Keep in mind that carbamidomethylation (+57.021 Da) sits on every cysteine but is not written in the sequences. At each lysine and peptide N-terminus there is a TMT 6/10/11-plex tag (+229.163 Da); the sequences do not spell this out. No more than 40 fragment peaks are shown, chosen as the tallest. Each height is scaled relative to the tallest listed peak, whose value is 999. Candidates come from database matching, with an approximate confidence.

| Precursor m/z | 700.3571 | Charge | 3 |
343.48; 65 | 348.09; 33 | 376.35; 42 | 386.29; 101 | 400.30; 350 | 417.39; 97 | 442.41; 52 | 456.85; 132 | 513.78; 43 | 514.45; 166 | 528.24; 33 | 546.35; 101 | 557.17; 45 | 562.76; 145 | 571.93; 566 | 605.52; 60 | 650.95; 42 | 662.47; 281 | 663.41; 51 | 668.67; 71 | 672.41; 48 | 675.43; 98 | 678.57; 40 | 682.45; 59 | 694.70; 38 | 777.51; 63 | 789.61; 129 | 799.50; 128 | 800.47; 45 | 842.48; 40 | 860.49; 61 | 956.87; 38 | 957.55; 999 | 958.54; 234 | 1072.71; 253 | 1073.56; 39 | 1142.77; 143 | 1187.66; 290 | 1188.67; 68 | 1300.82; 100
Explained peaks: 417.39 = y3 +IER; 546.35 = y4 +E; 675.43 = y5 +Q(deam); 789.61 = y6 +N; 860.49 = y7 +A; 957.55 = y8 +P; 1072.71 = y9 +D; 1187.66 = y10 +D; 1300.82 = y11 +L; 650.95 = y11++; 343.48 = b1 +I; 442.41 = b2 +V; 605.52 = b3 +Y; 662.47 = b4 +G; 799.50 = b5 +H; 456.85 = b6++ +L; 514.45 = b7++ +D; 1142.77 = b8 +D; 571.93 = b8++; 777.51 = b12++; 400.30 = b5++ or y3-NH3; 694.70 = prec-H2O+++; 663.41 = b4 isotope; 800.47 = b5 isotope; 958.54 = y8 isotope; 1073.56 = y9 isotope; 1188.67 = y10 isotope
Match: IVYGHLDDPANQ(deam)EIER
Confidence: 0.90
Alternative assignments: IVYGHLDDPAN(deam)QEIER (prob. 0.05)
Localization is not certain.
Mods: deamidation on Q12 | Theoretical neutral mass: 2098.0534 Da | Intensity explained: 86% | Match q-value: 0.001 | Source protein: Aconitate hydratase, mitochondrial (Aco2, Q99KI0) | Measured neutral mass: 2098.049 Da | Order not shown by the fragments: I14-R16

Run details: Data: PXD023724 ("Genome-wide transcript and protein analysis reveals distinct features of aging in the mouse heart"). Origin (species): Mus musculus. Sample details: strain: Diversity Outbred; material: heart; mixed in run: 10 mice of ages 6, 12 and 18 months, both sexes. The proteins had been digested by trypsin. Fragmentation was carried out by CID, with Orbitrap Fusion as the instrument. MS2 resolution: low (0.5 m/z tolerance).